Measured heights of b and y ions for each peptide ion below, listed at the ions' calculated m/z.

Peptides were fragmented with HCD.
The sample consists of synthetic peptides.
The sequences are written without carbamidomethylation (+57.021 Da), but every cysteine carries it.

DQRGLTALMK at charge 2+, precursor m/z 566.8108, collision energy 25
#1 147.113   11 "y1"
#2 278.153   11 "y2"
#3 509.297   100 "y9(2+)"
#4 742.384   4 "b7"
#5 855.468   14 "b8"
#6 986.509   11 "b9"

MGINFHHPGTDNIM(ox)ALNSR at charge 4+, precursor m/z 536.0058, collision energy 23
#1 175.119   1 "y1"
#2 245.143   3 "y4(2+)"
#3 262.151   3 "y2"
#4 280.661   3 "y5(2+)"
#5 354.179   20 "y6(2+)"
#6 376.194   22 "y3"
#7 410.721   7 "y7(2+)"
#8 441.196   5 "b12(3+)"
#9 478.891   3 "b13(3+)"
#10 489.278   24 "y4"
#11 527.903   20 "b14(3+)"
#12 551.582   3 "b15(3+)"
#13 560.315   61 "y5"
#14 604.269   4 "b11(2+)"
#15 661.291   100 "b12(2+)"
#16 670.659   3 "y18(3+)"
#17 707.350   28 "y6"
#18 717.833   68 "b13(2+)"
#19 791.350   12 "b14(2+)"
#20 826.869   12 "b15(2+)"
#21 837.382   3 "b7"

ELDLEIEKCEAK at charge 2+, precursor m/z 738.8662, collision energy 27
#1 147.113   31 "y1"
#2 218.150   66 "y2"
#3 243.134   32 "b2"
#4 347.193   7 "y3"
#5 358.161   83 "b3"
#6 439.226   4 "y7(2+)"
#7 471.245   23 "b4"
#8 503.747   12 "y8(2+)"
#9 507.223   36 "y4"
#10 560.289   78 "y9(2+)"
#11 600.288   43 "b5"
#12 617.803   98 "y10(2+)"
#13 630.295   3 "b10(2+)"
#14 635.318   49 "y5"
#15 665.813   2 "b11(2+)"
#16 674.345   30 "y11(2+)"
#17 713.372   15 "b6"
#18 764.361   81 "y6"
#19 842.414   8 "b7"
#20 877.445   100 "y7"
#21 970.509   3 "b8"
#22 1006.487   86 "y8"
#23 1119.571   29 "y9"
#24 1130.540   5 "b9"
#25 1234.598   49 "y10"
#26 1259.582   25 "b10"
#27 1330.620   14 "b11"
#28 1347.682   1 "y11"

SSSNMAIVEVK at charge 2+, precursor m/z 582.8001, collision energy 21
#1 147.113   35 "y1"
#2 175.071   42 "b2"
#3 246.181   24 "y2"
#4 375.224   39 "y3"
#5 376.146   17 "b4"
#6 474.292   52 "y4"
#7 495.768   28 "y9(2+)"
#8 507.187   27 "b5"
#9 539.284   17 "y10(2+)"
#10 578.224   10 "b6"
#11 587.376   46 "y5"
#12 658.413   100 "y6"
#13 691.308   12 "b7"
#14 789.454   42 "y7"
#15 903.497   27 "y8"
#16 919.419   9 "b9"
#17 990.529   58 "y9"

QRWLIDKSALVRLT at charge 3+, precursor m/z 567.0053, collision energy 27
#1 120.066   8 "y1"
#2 444.287   33 "y8(2+)"
#3 470.772   17 "b7(2+)"
#4 488.319   33 "y4"
#5 501.801   17 "y9(2+)"
#6 514.288   42 "b8(2+)"
#7 549.806   17 "b9(2+)"
#8 584.330   33 "b4"
#9 601.403   50 "y5"
#10 672.440   58 "y6"
#11 697.414   50 "b5"
#12 759.472   100 "y7"
#13 812.441   58 "b6"
#14 940.536   17 "b7"
#15 1002.594   8 "y9"

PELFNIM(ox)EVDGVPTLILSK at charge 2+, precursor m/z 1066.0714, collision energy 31
#1 147.113   8 "y1"
#2 227.103   49 "b2"
#3 234.145   27 "y2"
#4 340.187   53 "b3"
#5 347.229   35 "y3"
#6 460.313   19 "y4"
#7 487.255   16 "b4"
#8 573.397   9 "y5"
#9 601.298   26 "b5"
#10 674.445   2 "y6"
#11 714.382   31 "b6"
#12 771.497   100 "y7"
#13 861.417   6 "b7"
#14 870.566   4 "y8"
#15 927.587   23 "y9"
#16 990.460   7 "b8"
#17 1042.614   24 "y10"
#18 1089.529   8 "b9"
#19 1141.683   13 "y11"
#20 1204.555   6 "b10"
#21 1261.577   8 "b11"
#22 1270.725   13 "y12"
#23 1360.645   16 "b12"
#24 1417.761   18 "y13"
#25 1530.845   4 "y14"
#26 1644.888   4 "y15"

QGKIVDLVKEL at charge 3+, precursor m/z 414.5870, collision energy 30
#1 132.102   18 "y1"
#2 244.658   6 "y4(2+)"
#3 261.145   9 "y2"
#4 301.200   7 "y5(2+)"
#5 314.182   6 "b3"
#6 389.239   100 "y3"
#7 427.266   15 "b4"
#8 488.308   64 "y4"
#9 555.830   10 "b10(2+)"
#10 601.392   25 "y5"
#11 641.362   7 "b6"
#12 716.419   28 "y6"
#13 754.446   5 "b7"
#14 853.514   3 "b8"

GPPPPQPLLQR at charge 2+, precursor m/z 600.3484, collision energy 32
#1 155.081   76 "b2"
#2 175.119   5 "y1"
#3 252.134   23 "b3"
#4 303.178   2 "y2"
#5 349.187   8 "b4"
#6 416.262   1 "y3"
#7 426.259   8 "y7(2+)"
#8 474.785   51 "y8(2+)"
#9 523.311   50 "y9(2+)"
#10 571.838   7 "y10(2+)"
#11 574.298   2 "b6"
#12 626.398   17 "y5"
#13 754.457   2 "y6"
#14 851.510   39 "y7"
#15 948.562   90 "y8"
#16 1045.615   100 "y9"

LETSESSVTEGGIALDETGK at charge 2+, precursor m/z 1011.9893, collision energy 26
#1 147.113   3 "y1"
#2 204.134   9 "y2"
#3 243.134   22 "b2"
#4 305.182   15 "y3"
#5 344.182   11 "b3"
#6 431.214   5 "b4"
#7 434.225   10 "y4"
#8 549.251   30 "y5"
#9 560.256   9 "b5"
#10 647.288   5 "b6"
#11 662.336   20 "y6"
#12 733.373   37 "y7"
#13 833.389   4 "b8"
#14 846.457   7 "y8"
#15 890.926   5 "y18(2+)"
#16 903.478   13 "y9"
#17 934.436   3 "b9"
#18 960.500   57 "y10"
#19 1063.479   2 "b10"
#20 1089.542   31 "y11"
#21 1120.500   2 "b11"
#22 1177.522   2 "b12"
#23 1190.590   100 "y12"
#24 1289.658   22 "y13"
#25 1361.643   3 "b14"
#26 1376.690   26 "y14"
#27 1463.722   35 "y15"
#28 1592.765   7 "y16"
#29 1679.797   6 "y17"
#30 1780.845   4 "y18"

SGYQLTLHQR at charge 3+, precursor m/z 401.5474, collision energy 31
#1 145.061   26 "b2"
#2 175.119   22 "y1"
#3 220.622   22 "y3(2+)"
#4 277.164   11 "y4(2+)"
#5 303.178   36 "y2"
#6 308.124   4 "b3"
#7 327.688   22 "y5(2+)"
#8 384.230   24 "y6(2+)"
#9 436.183   1 "b4"
#10 440.236   94 "y3"
#11 448.259   8 "y7(2+)"
#12 529.791   7 "y8(2+)"
#13 553.320   48 "y4"
#14 558.301   6 "y9(2+)"
#15 654.368   100 "y5"
#16 767.452   67 "y6"
#17 895.511   14 "y7"